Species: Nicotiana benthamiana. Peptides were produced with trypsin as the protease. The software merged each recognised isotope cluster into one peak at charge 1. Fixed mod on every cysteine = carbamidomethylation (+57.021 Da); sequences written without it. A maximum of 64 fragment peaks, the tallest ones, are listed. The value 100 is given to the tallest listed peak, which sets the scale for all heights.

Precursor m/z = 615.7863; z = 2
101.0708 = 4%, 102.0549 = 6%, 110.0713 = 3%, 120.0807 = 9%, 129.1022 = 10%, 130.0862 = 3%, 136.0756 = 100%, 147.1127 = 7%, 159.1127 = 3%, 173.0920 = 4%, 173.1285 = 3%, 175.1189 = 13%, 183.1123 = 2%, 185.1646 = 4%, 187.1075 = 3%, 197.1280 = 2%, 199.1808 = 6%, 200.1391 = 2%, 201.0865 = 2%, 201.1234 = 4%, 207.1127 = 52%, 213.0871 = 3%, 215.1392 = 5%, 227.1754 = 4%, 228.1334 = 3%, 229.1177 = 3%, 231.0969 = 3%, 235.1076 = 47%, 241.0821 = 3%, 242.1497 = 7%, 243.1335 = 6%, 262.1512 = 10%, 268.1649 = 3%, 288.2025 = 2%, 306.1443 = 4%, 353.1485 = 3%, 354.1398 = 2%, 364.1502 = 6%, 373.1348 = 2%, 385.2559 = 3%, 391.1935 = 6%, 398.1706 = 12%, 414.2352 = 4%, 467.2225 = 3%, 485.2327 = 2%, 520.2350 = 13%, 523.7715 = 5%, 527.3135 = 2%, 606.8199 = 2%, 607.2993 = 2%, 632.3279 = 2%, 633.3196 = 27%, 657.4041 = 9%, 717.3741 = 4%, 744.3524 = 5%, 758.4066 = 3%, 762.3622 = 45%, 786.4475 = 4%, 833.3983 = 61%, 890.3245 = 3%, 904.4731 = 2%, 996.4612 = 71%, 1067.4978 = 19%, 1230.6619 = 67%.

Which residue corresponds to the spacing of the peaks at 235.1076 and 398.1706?
It works out to 163.0630, which fits tyrosine (Y) (residue mass 163.0633).

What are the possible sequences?
YAYAELEESR 99%

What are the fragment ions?
136.0756 imm Y, 996.4612 y(8), 833.3983 y(7), 207.1127 a(2), 235.1076 b(2), 762.3622 y(6), 633.3196 y(5), 1067.4978 y(9), 175.1189 y(1), 520.2350 y(4), 398.1706 b(3), 262.1512 y(2), 391.1935 y(3), 243.1335 internal-EL, 364.1502 internal-YAE, 102.0549 imm E, 215.1392 internal-EL-CO, 744.3524 y(6)-H2O, 173.0920 internal-AE-CO, 306.1443 internal-AYA, 201.0865 internal-AE

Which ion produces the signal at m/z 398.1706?
m/z 398.1706 is labelled b(3), which refers to the first 3 residues (YAY), charge 1+.

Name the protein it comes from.
Cleavage stimulation factor subunit 3 isoform X1 (LOC104223092, A0A1U7W2A8, Nicotiana sylvestris), residues 304 to 313 (shared; other genes: 1).

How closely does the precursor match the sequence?
+1.3 ppm, based on a calculated m/z of 615.7855.